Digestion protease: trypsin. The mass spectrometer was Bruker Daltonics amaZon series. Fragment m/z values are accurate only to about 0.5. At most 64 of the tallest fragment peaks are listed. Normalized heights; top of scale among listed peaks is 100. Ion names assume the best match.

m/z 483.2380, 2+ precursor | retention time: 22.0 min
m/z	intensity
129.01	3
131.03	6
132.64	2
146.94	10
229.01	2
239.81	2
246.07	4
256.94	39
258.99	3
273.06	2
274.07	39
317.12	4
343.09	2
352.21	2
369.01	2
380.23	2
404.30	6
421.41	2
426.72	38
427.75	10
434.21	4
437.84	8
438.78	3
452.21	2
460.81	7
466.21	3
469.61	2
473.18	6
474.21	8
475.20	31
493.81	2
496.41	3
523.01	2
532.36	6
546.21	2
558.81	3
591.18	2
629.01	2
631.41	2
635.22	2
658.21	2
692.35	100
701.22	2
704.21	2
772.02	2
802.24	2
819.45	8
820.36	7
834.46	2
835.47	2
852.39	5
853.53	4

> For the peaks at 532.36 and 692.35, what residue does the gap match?
Gap: 159.99 | Match: cysteine (C) with carbamidomethylation | Residue mass: 160.03

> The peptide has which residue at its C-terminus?
Lysine, symbol K.

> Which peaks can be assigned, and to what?
146.94 = y1 +K, 317.12 = y3 +AV, 404.30 = y4 +S, 532.36 = y5 +Q, 692.35 = y6 +C(cam), 852.39 = y7 +C(cam), 426.72 = y7++, 274.07 = b2 +IC(cam), 434.21 = b3 +C(cam), 819.45 = b7, 802.24 = b7-NH3, 474.21 = precursor-H2O++, 475.20 = precursor-NH3++

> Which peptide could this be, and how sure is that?
#1 IC(cam)C(cam)QSAVK: 99%

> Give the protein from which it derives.
Fe-4S ferredoxin (dnm_033690, A0A975BKZ8), residues 1169 to 1176; the same sequence is also encoded elsewhere (other genes: 1).

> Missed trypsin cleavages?
Count: 0.

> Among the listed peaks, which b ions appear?
b2, b3 and b7.

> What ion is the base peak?
m/z 692.35 is y6: the last 6 residues (CQSAVK), charge 1+.